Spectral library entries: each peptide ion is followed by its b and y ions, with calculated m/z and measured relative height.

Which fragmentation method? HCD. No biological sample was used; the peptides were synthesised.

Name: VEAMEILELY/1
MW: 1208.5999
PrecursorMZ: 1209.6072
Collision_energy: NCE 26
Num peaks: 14
182.081 7 y1
229.118 21 b2
295.165 33 y2
300.155 84 b3
424.208 15 y3
431.196 66 b4
537.292 34 y4
560.238 367 b5
650.376 40 y5
673.323 803 b6
779.419 17 y6
786.407 565 b7
915.449 999 b8
1028.533 378 b9

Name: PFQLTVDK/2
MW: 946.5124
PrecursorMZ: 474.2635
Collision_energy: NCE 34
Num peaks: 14
147.113 485 y1
245.128 650 b2
262.140 808 y2
361.208 405 y3
373.187 738 b3
425.737 54 y7²⁺
462.256 648 y4
486.271 157 b4
575.340 607 y5
587.319 86 b5
686.387 585 b6
703.398 680 y6
801.414 38 b7
850.467 999 y7

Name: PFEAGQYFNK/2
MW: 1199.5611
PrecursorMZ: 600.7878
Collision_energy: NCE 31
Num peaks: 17
147.113 378 y1
245.128 969 b2
261.156 375 y2
374.171 593 b3
408.224 269 y3
445.208 238 b4
502.230 60 b5
552.261 51 y9²⁺
571.287 283 y4
630.288 169 b6
699.346 109 y5
756.367 471 y6
793.352 124 b7
827.405 733 y7
940.420 66 b8
956.447 999 y8
1103.516 730 y9

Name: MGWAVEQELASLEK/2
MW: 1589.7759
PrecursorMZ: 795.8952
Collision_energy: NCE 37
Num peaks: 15
147.113 280 y1
189.069 121 b2
276.155 262 y2
375.149 999 b3
389.239 241 y3
446.186 744 b4
476.271 759 y4
545.254 75 b5
547.309 527 y5
660.393 398 y6
789.435 229 y7
917.494 230 y8
1046.536 521 y9
1145.605 358 y10
1216.642 331 y11

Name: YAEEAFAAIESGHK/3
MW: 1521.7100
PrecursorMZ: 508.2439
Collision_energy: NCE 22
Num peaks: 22
147.113 43 y1
235.108 408 b2
335.680 37 y6²⁺
364.150 32 b3
371.198 54 y7²⁺
406.717 45 y8²⁺
428.225 63 y4
480.251 57 y9²⁺
515.769 110 y10²⁺
557.268 173 y5
564.230 28 b5
580.291 262 y11²⁺
644.812 999 y12²⁺
670.352 139 y6
680.331 556 y13²⁺
711.298 57 b6
741.389 140 y7
782.336 68 b7
812.426 121 y8
853.373 67 b8
959.495 66 y9
1030.532 36 y10